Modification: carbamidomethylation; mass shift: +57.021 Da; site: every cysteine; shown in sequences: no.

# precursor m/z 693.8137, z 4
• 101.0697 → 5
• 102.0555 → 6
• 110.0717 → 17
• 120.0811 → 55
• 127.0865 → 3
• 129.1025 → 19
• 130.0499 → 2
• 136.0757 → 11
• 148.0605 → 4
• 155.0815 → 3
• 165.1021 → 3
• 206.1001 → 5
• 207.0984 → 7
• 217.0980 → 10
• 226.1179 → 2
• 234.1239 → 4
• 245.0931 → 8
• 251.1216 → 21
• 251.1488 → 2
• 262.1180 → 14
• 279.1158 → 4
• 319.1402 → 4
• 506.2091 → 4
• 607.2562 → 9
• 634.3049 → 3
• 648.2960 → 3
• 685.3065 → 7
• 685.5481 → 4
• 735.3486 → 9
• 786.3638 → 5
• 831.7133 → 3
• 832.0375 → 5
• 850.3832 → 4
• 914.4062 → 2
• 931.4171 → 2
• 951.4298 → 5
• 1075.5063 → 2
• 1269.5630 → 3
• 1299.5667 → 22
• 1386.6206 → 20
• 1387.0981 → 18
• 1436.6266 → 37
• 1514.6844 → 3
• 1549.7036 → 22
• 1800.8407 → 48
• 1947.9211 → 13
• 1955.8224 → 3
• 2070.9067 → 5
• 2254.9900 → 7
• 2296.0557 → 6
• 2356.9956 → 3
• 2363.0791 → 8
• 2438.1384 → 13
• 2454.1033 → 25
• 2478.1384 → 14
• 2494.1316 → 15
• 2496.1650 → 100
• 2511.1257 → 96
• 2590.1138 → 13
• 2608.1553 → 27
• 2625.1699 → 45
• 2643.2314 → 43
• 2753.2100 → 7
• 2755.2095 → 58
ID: FNGPTGKDNYELHGYQTDKTKDDE (0.99)
Modified residues: none | Precursor mass error: -1.9 ppm | Residues the ladder does not order: F1-N2, T5-K7, D8-N9, Y10-E11, G14-Q16, K21-D23
Ions assigned:
• 101.0697 → 5 Imm-Q
• 102.0555 → 6 Imm-E
• 110.0717 → 17 Imm-H
• 120.0811 → 55 Imm-F
• 127.0865 → 3 GP-CO internal
• 129.1025 → 19 none
• 130.0499 → 2 y1-H2O
• 136.0757 → 11 Imm-Y
• 148.0605 → 4 y1
• 155.0815 → 3 GP internal
• 165.1021 → 3 none
• 206.1001 → 5 none
• 207.0984 → 7 none
• 217.0980 → 10 none
• 226.1179 → 2 none
• 234.1239 → 4 a2
• 245.0931 → 8 b2-NH3
• 251.1216 → 21 none
• 251.1488 → 2 LH internal
• 262.1180 → 14 b2
• 279.1158 → 4 none
• 319.1402 → 4 b3
• 506.2091 → 4 y4
• 607.2562 → 9 y5
• 634.3049 → 3 none
• 648.2960 → 3 none
• 685.3065 → 7 none
• 685.5481 → 4 none
• 735.3486 → 9 y6
• 786.3638 → 5 y20+++
• 831.7133 → 3 none
• 832.0375 → 5 none
• 850.3832 → 4 y7
• 914.4062 → 2 b9-NH3
• 931.4171 → 2 b9
• 951.4298 → 5 y8
• 1075.5063 → 2 none
• 1269.5630 → 3 none
• 1299.5667 → 22 y11
• 1386.6206 → 20 precursor++
• 1387.0981 → 18 none
• 1436.6266 → 37 y12
• 1514.6844 → 3 none
• 1549.7036 → 22 y13
• 1800.8407 → 48 none
• 1947.9211 → 13 none
• 1955.8224 → 3 none
• 2070.9067 → 5 y17
• 2254.9900 → 7 none
• 2296.0557 → 6 none
• 2356.9956 → 3 none
• 2363.0791 → 8 none
• 2438.1384 → 13 none
• 2454.1033 → 25 y21
• 2478.1384 → 14 none
• 2494.1316 → 15 none
• 2496.1650 → 100 none
• 2511.1257 → 96 y22
• 2590.1138 → 13 none
• 2608.1553 → 27 b23-NH3
• 2625.1699 → 45 b23
• 2643.2314 → 43 none
• 2753.2100 → 7 none
• 2755.2095 → 58 none

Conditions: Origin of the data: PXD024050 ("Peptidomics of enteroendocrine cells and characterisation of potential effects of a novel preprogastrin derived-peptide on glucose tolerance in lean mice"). Taxonomy: Mus musculus. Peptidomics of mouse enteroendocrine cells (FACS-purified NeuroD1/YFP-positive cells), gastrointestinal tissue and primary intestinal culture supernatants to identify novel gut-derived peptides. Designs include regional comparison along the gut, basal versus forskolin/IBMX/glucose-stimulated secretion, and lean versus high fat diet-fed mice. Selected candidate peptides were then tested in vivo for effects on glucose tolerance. Digestion protocol: none (no protease). Source instrument: Q Exactive.